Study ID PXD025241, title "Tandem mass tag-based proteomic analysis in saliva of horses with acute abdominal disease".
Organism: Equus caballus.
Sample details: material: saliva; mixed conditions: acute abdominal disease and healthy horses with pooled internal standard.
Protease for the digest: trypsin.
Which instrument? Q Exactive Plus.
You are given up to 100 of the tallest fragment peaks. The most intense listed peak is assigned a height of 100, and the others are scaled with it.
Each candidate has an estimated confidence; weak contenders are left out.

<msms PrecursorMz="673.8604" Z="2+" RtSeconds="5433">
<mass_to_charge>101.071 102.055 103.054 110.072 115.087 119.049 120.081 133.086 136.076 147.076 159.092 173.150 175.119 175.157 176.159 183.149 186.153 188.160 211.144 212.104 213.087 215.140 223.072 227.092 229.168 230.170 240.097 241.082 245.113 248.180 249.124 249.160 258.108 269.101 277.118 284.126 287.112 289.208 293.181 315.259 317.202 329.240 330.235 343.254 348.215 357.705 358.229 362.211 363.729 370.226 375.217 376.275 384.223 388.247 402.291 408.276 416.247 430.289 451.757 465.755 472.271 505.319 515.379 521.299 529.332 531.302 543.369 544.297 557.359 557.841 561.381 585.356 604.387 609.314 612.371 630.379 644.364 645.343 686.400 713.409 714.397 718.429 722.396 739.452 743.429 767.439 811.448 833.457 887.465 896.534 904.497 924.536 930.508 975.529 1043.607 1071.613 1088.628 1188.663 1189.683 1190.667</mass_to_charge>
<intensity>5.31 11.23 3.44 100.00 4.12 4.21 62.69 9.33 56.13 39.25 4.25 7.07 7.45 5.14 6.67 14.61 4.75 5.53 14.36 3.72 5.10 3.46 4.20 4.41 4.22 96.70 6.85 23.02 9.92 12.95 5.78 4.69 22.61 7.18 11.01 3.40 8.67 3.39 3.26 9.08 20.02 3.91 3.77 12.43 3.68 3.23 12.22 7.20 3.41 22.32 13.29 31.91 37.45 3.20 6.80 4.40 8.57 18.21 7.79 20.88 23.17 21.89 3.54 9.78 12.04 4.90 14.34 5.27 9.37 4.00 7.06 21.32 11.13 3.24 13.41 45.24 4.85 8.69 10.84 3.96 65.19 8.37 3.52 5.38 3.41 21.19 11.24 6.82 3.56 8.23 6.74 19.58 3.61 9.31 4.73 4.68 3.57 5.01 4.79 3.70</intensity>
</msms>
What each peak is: 147.076 [y1 +Q], 358.229 [b1 +[TMT6plex]-Q], 472.271 [b2 +N], 585.356 [b3 +L], 714.397 [b4 +E], 811.448 [b5 +P], 924.536 [b6 +L], 1071.613 [b7 +F], 258.108 [y2-H2O], 330.235 [a1], 557.359 [a3], 686.400 [a4], 1043.607 [a7], 101.071 [imm(Q)], 102.055 [imm(E)], 120.081 [imm(F)], 230.170 [intact tag]
Top hit: [TMT6plex]-QNLEPLFEQ
Conf.: confident
Modified residues: a TMT 6/10/11-plex tag on the N-terminus; Molecular formula: C58[13C]4H96N13[15N]O19; Precursor error: -1.4 ppm; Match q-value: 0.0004; Neutral mass: 1345.706 Da; Termini: one end was not made by the enzyme; Order not shown by the fragments: none